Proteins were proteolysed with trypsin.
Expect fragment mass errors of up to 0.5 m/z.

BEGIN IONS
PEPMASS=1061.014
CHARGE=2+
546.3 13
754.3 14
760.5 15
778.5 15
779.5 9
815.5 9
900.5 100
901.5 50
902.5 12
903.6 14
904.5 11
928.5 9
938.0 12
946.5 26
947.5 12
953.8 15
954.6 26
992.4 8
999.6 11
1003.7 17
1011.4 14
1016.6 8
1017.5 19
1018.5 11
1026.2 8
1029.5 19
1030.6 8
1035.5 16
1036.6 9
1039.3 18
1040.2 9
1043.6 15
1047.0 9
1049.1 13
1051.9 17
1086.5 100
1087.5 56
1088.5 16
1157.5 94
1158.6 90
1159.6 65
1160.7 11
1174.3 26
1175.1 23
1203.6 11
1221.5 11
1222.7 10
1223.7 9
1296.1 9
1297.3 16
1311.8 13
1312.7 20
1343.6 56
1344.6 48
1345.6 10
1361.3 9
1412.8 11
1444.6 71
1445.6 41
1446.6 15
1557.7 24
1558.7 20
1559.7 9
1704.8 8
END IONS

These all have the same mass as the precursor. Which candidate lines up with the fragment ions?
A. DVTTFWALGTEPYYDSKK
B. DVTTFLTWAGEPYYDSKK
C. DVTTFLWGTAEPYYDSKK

The answer is B. Matched b and y fragment ions: 9 for A, 14 for B and 10 for C.

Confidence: 0.99
Ion assignments: 900.5: y7; 1029.5: y8; 1086.5: y9; 1157.5: y10; 1343.6: y11; 1444.6: y12; 1557.7: y13; 1704.8: y14; 903.6: y15 2+; 1003.7: y17 2+; 778.5: b7; 1035.5: b9; 1221.5: b11; 946.5: b8-H2O; 1017.5: b9-H2O; 1203.6: b11-H2O; 1051.9: prec-H2O 2+; 901.5: y7 isotope; 947.5: b8-H2O isotope; 1018.5: b9-H2O isotope; 1030.6: y8 isotope; 1036.6: b9 isotope; 1087.5: y9 isotope; 1222.7: b11 isotope; 1344.6: y11 isotope; 1445.6: y12 isotope; 1558.7: y13 isotope